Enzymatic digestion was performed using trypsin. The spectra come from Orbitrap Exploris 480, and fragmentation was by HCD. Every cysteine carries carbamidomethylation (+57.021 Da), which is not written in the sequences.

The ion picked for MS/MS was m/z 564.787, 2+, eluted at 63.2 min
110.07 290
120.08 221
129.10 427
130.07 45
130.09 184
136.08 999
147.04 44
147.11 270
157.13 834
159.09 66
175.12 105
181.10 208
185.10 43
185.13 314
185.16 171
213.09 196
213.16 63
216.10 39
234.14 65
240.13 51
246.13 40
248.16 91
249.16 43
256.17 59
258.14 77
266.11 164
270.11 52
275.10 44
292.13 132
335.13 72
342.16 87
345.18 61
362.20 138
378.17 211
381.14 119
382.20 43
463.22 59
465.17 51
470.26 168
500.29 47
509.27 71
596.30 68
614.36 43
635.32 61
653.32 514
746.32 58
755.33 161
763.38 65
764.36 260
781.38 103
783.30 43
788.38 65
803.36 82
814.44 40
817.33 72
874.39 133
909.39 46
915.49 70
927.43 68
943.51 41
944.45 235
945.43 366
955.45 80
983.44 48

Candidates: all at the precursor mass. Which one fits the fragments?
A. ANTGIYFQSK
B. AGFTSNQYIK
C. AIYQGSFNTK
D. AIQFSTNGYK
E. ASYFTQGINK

Option C.

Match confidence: 99%
Peak labels: 120.08 is immonium F, 129.10 is y1-H2O, 130.09 is y1-NH3, 136.08 is immonium Y, 147.11 is y1, 157.13 is a2, 185.13 is b2, 216.10 is int. NT, 248.16 is y2, 292.13 is int. YQ, 345.18 is y3-NH3, 362.20 is y3, 509.27 is y4, 596.30 is y5, 635.32 is y6-H2O, 653.32 is y6, 763.38 is y7-H2O, 764.36 is y7-NH3, 781.38 is y7, 927.43 is y8-NH3, 944.45 is y8